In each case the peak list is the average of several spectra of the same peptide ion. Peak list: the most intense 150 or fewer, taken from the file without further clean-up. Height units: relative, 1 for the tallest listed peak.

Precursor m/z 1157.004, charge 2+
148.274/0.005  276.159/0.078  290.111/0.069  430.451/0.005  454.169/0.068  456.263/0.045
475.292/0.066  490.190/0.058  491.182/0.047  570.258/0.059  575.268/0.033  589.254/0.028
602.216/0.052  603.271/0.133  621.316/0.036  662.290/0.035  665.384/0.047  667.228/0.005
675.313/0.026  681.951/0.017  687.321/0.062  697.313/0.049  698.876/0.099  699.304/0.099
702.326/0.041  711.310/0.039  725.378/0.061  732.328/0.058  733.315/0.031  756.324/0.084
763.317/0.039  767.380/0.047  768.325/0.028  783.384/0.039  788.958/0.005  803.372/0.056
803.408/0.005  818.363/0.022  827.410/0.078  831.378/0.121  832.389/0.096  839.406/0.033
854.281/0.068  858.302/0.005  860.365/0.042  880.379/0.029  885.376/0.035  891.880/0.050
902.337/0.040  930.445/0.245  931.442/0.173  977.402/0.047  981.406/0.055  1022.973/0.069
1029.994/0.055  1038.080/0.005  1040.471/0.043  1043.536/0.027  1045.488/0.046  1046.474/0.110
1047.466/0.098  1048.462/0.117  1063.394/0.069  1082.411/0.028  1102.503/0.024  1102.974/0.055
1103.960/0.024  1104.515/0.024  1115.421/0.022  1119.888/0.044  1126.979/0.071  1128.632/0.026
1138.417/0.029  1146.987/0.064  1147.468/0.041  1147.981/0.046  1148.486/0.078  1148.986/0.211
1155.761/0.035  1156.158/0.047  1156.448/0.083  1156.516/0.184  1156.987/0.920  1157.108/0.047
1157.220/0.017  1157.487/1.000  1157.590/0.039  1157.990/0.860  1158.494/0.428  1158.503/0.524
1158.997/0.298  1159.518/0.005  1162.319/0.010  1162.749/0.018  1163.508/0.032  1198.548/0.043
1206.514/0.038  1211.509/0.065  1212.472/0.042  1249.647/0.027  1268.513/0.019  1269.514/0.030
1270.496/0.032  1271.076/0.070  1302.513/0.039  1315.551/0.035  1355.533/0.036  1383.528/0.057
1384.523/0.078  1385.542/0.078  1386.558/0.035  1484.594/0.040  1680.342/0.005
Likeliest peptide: AM(+15.99)AAEIEVVDGPNDEGEM(+15.99)FTR
ID confidence: 99%
Mods: oxidation on M2 and oxidation on M18
Elemental formula: C95H149N25O38S2
Calculated mass: 2311.9937 Da
Backbone bonds with an ion: 13 of 20
Residues whose order the peaks leave open: A1-A3, A4-E5, P12-D14, M18-F19, T20-R21
Peaks accounted for: p^2 iso1 (1157.487) | p^2 (1156.987) | p^2 iso2 (1157.990) | p^2 iso3 (1158.503) | p^2 iso3 (1158.494) | b9 (930.445) | b9 iso1 (931.442) | b6 (603.271) | b8 (831.378) | y5 (699.304) | b8 iso1 (832.389) | y6 (756.324) | y2 (276.159) | y12 iso1 (1384.523) | p-NH3^2 (1148.486) | y12 iso2 (1385.542) | b3 (290.111) | y10 (1211.509) | y4 (570.258) | b5 (490.190) | b7 (732.328) | y12 (1383.528) | b8-CH4SO (767.380) | b10 (1045.488) | y12 iso3 (1386.558) | y7 (885.376) | y11 iso2 (1270.496) | y13-NH3^2 (733.315) | y11 iso1 (1269.514) | b11 (1102.503) | y11 (1268.513)

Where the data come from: The sample is from Zea mays. Fragmentation used: CID.